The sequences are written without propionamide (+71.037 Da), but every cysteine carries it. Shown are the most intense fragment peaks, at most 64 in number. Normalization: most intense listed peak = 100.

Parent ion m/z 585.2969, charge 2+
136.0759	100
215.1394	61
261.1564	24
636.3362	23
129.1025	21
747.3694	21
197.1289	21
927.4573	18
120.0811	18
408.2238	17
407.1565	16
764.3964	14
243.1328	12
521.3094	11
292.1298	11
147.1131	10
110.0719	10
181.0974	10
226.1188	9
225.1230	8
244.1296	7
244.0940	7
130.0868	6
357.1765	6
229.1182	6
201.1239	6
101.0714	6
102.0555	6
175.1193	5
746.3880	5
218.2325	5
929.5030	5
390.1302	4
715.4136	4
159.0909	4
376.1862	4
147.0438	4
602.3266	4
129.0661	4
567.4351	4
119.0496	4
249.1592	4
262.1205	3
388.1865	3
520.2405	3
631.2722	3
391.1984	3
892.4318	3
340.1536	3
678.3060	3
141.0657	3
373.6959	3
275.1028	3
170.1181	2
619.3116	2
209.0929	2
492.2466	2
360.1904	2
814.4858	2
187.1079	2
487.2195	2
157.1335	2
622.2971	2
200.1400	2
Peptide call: ELYQDLFNK, 65% / EIYQDLFNK, 30%
I/L variants: identical fragment masses.
Neutral mass: 1168.579 Da
Fragment annotation (top candidate): 147.1131 y(1), 261.1564 y(2), 408.2238 y(3), 521.3094 y(4), 636.3362 y(5), 764.3964 y(6), 927.4573 y(7), 243.1328 b(2), 129.1025 y(1)-H2O, 130.0868 y(1)-NH3, 244.1296 y(2)-NH3, 391.1984 y(3)-NH3, 619.3116 y(5)-NH3, 746.3880 y(6)-H2O, 747.3694 y(6)-NH3, 373.6959 y(6)-H2O(2+), 225.1230 b(2)-H2O, 388.1865 b(3)-H2O, 631.2722 b(5)-H2O, 102.0555 a(1), 215.1394 a(2), 201.1239 int(DL-CO), 229.1182 int(DL), 244.0940 int(QD), 262.1205 int(FN), 292.1298 int(YQ), 357.1765 int(QDL), 376.1862 int(DLF), 407.1565 int(YQD), 520.2405 int(LYQD), 101.0714 imm(Q), 120.0811 imm(F), 136.0759 imm(Y)

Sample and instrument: The enzyme used for digestion was trypsin. Spectra from Q Exactive.